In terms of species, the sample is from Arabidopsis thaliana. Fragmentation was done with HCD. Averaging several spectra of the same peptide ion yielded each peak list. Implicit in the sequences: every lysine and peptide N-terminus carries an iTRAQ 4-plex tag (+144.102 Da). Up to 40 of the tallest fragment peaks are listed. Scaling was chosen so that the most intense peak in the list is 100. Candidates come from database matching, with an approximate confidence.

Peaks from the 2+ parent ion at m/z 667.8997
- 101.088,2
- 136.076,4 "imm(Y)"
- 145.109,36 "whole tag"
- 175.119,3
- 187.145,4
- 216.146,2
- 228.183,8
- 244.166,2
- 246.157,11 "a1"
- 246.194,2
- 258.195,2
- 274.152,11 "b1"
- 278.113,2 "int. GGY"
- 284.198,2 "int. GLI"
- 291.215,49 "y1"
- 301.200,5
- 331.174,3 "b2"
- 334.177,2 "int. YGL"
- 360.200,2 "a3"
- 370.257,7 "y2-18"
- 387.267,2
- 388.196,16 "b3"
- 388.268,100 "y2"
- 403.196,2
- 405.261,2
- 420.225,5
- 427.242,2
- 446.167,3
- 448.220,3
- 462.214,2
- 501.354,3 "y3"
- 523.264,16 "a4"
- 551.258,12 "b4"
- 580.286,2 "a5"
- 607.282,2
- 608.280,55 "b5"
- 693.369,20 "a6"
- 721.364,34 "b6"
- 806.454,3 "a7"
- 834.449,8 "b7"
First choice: EGGYGLIIPK
Reliability: 99%
Other contenders: -
Modified residues: only the fixed ones; Molecular formula: C57[13C]6H103N13[15N]2O16; Order taken from the database: none